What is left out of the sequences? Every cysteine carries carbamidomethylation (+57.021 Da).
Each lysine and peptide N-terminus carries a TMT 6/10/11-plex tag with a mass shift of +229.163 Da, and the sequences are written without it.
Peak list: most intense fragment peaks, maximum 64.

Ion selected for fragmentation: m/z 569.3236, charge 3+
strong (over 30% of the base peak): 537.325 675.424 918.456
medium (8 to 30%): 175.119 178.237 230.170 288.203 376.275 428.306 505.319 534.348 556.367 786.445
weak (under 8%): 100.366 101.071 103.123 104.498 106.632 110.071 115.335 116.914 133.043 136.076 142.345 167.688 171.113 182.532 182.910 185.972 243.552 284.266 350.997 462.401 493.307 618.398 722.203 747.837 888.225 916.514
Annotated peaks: immonium Q = 101.07, immonium C(cam) = 133.04, whole tag = 230.17, y1 = 376.28, b2 = 428.31, y2 = 505.32, b3 = 556.37, y3 = 618.40, y4 = 675.42, b6 = 918.46
Peptide candidates:
1) VVQCSDLGLEK	0.99
Molecular formula: C68[13C]8H130N16[15N]2O23S | Precursor error: +0.2 ppm | Organism: Felis catus

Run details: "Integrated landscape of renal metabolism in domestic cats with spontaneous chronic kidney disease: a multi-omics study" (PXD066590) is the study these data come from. Species of origin: Felis catus. Sample conditions: material: kidney medulla. Digestion was done with trypsin. Instrument used: Orbitrap Fusion Lumos.